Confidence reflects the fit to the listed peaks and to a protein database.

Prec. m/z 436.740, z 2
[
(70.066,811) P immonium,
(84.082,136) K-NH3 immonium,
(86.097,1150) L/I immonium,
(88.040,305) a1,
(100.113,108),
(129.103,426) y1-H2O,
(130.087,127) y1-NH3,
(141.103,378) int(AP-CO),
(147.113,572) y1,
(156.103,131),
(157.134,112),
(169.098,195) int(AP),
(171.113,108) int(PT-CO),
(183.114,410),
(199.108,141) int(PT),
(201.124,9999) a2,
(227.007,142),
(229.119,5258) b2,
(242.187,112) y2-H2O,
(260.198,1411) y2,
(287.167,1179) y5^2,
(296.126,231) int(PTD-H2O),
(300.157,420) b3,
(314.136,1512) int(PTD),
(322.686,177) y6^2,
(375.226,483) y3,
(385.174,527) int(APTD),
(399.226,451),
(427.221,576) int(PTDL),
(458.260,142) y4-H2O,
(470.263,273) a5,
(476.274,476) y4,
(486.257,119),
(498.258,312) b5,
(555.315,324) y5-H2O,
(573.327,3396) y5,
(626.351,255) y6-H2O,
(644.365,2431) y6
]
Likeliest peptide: DLAPTDLK
Probability: 99%
PTMs: none; Formula: C38H65N9O14; Matched intensity: 96%; Backbone bonds with an ion: 6 of 7; Measured neutral mass: 871.465 Da

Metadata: Protease for the digest: trypsin. The data come from Q Exactive.